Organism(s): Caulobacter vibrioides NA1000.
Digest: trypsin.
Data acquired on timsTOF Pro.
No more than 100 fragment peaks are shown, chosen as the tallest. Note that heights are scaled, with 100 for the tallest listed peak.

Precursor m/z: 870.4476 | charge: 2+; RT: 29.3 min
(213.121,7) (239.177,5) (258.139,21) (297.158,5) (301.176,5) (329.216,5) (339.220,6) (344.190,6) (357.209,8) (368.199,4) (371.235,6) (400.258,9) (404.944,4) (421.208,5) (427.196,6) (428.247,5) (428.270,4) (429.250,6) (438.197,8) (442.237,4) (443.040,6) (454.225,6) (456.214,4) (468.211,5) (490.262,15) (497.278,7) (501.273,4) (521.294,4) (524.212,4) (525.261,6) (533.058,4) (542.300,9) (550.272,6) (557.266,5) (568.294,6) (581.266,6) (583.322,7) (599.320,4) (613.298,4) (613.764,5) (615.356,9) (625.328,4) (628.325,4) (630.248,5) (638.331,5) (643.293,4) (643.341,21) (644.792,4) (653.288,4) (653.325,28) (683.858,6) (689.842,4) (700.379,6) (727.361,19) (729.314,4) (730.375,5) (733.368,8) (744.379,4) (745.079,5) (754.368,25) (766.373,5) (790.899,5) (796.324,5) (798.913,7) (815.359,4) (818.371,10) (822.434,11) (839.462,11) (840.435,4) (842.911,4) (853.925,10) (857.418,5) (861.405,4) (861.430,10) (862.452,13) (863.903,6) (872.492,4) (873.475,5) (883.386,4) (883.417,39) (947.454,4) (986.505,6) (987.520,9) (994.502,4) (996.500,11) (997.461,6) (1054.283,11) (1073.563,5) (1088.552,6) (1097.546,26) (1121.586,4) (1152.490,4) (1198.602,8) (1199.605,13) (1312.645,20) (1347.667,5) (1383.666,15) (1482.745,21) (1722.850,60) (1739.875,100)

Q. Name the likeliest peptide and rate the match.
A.
1. SGIVANTTLETYQQSK	very high

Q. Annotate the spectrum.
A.
* 329.22 = a4+
* 344.19 = y3-H2O+
* 357.21 = b4+
* 400.26 = a5+
* 428.25 = b5+
* 490.26 = y4+
* 525.26 = b6-NH3+
* 542.30 = b6+
* 625.33 = b7-H2O+
* 643.34 = b7+
* 653.33 = y5+
* 727.36 = b8-NH3+
* 733.37 = y13-NH3++
* 744.38 = b8+
* 754.37 = y6+
* 839.46 = b9-H2O+
* 840.44 = b9-NH3+
* 861.43 = precursor-H2O++
* 883.42 = y7+
* 986.51 = b10+
* 996.50 = y8+
* 1097.55 = y9+
* 1198.60 = y10+
* 1312.65 = y11+
* 1383.67 = y12+
* 1482.75 = y13+
* 1739.88 = precursor+

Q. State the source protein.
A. Cytochrome c family protein (CCNA_00593, A0A0H3C5U3), residues 455 to 470.

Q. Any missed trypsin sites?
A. Zero missed sites.